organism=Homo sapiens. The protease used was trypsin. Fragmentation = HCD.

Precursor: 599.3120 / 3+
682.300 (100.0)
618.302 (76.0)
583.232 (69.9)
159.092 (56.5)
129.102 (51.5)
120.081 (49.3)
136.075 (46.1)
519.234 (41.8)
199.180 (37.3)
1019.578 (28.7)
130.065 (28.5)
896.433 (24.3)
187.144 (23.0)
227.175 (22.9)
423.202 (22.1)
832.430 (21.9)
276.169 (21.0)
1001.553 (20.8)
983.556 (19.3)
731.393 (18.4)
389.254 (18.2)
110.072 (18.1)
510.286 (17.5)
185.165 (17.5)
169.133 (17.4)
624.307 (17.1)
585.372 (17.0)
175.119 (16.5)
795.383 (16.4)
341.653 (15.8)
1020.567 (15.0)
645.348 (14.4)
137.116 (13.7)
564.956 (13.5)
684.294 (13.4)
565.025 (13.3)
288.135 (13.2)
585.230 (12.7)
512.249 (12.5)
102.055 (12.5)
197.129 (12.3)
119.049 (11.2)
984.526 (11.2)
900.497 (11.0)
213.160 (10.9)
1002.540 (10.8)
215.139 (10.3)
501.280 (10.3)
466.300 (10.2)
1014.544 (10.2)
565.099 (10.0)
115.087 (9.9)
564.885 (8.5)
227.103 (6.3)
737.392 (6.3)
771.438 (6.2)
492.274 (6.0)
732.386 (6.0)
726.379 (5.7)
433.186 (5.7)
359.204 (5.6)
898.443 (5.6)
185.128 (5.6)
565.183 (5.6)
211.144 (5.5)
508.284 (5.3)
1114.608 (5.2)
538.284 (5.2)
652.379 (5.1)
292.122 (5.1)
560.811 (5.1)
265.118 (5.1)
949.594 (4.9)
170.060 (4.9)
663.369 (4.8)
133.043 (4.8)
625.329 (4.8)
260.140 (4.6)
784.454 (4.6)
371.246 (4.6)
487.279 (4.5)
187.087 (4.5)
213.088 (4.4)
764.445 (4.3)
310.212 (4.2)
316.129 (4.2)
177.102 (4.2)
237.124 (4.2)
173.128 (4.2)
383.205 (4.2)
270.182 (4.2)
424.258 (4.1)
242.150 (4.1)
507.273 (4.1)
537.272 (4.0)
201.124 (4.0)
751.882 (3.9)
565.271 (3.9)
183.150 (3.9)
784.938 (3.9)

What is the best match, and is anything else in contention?
FKLPVWETIVC(cam)TM(ox)R
Reliability: very strong, 99%

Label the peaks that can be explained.
  102.055 imm E
  120.081 imm F
  133.043 imm C(cam)
  159.092 imm W
  175.119 y1
  276.169 b2
  292.122 y4²⁺
  310.212 int LPV
  341.653 y5²⁺
  359.204 y3-CH4SO
  371.246 b3-H2O
  383.205 int PVW
  389.254 b3
  423.202 y3
  492.274 b8-H2O²⁺
  501.280 b8²⁺
  512.249 int PVWE
  519.234 y4-CH4SO
  583.232 y4
  585.372 b5
  618.302 y5-CH4SO
  682.300 y5
  726.379 int PVWETI
  751.882 y12-H2O²⁺
  795.383 y6
  832.430 y7-CH4SO
  896.433 y7
  900.497 b7
  984.526 b8-NH3
  1001.553 b8